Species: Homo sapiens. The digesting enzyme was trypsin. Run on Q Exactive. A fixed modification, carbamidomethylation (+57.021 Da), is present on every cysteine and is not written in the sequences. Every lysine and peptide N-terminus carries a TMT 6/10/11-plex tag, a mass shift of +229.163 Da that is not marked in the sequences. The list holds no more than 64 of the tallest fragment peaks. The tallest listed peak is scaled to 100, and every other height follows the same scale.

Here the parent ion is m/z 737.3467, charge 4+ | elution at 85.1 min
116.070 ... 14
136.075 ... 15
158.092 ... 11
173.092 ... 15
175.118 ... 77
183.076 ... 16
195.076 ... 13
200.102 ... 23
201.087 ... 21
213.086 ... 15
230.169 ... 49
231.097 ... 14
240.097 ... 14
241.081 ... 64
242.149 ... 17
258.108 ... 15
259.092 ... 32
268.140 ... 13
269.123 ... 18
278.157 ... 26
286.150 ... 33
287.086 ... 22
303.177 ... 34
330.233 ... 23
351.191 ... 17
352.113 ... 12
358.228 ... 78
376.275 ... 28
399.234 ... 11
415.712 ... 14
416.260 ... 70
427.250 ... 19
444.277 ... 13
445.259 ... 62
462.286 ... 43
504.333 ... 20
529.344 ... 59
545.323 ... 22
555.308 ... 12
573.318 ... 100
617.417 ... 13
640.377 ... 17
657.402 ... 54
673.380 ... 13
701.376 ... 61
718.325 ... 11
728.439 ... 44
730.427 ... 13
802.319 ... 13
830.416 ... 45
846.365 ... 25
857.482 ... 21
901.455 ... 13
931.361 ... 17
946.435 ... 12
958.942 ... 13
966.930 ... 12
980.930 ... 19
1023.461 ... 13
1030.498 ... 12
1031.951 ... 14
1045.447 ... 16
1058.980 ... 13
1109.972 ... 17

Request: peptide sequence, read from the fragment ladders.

With a charge of 4+, the precursor at m/z 737.3467 amounts to 2945.358 Da as a neutral molecule.

Starting from water plus a proton (19.018), the y series reads from the C-terminus:
y1 175.118: +156.100 = R
y2 303.177: +128.059 = Q
y3 416.260: +113.083 = L/I
y4 529.344: +113.084 = L/I
y5 657.402: +128.058 = Q
y6 728.439: +71.037 = A
y7 857.482: +129.043 = E
Whole peptide (MH+) minus the last y ion: 2088.88 = an open gap

b ladder, read from the N-terminal end, beginning with a proton (1.007):
b1 358.228: +357.221 = Q with the terminal +229.16
b2 445.259: +87.031 = S
b3 573.318: +128.059 = Q
b4 701.376: +128.058 = Q
b5 830.416: +129.040 = E
b6 901.455: +71.039 = A
b7 1030.498: +129.043 = E

Joining the ladders at b 1030.498 and y 857.482: 1059.39 = an open gap

What the steps support is QSQQEAE{1059.39}EAQLLQR; they leave the rest open. Each L may be isoleucine.

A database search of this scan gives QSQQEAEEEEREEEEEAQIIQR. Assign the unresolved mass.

The gap of 1059.39 is EEEREEEE, calculated 1059.399.
Whole peptide: calculated 2945.369 Da, measured 2945.358.

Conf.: 99%
Identified fragments: 158.092: y1-NH3, 173.092: EA-CO internal, 175.118: y1, 183.076: EA-H2O internal, 200.102: AQ internal, 201.087: EA internal, 230.169: intact tag, 231.097: EE-CO internal, 240.097: QE-H2O internal, 241.081: EE-H2O internal, 242.149: QI internal, 258.108: QE internal, 259.092: EE internal, 286.150: y2-NH3, 303.177: y2, 330.233: a1, 358.228: b1, 399.234: y3-NH3, 416.260: y3, 427.250: b2-H2O, 445.259: b2, 529.344: y4, 545.323: a3, 555.308: b3-H2O, 573.318: b3, 640.377: y5-NH3, 657.402: y5, 673.380: a4, 701.376: b4, 728.439: y6, 830.416: b5, 857.482: y7, 901.455: b6, 958.942: y15^2, 980.930: b14^2, 1023.461: y16^2, 1030.498: b7, 1045.447: b15^2, 1058.980: y17^2, 1109.972: b16^2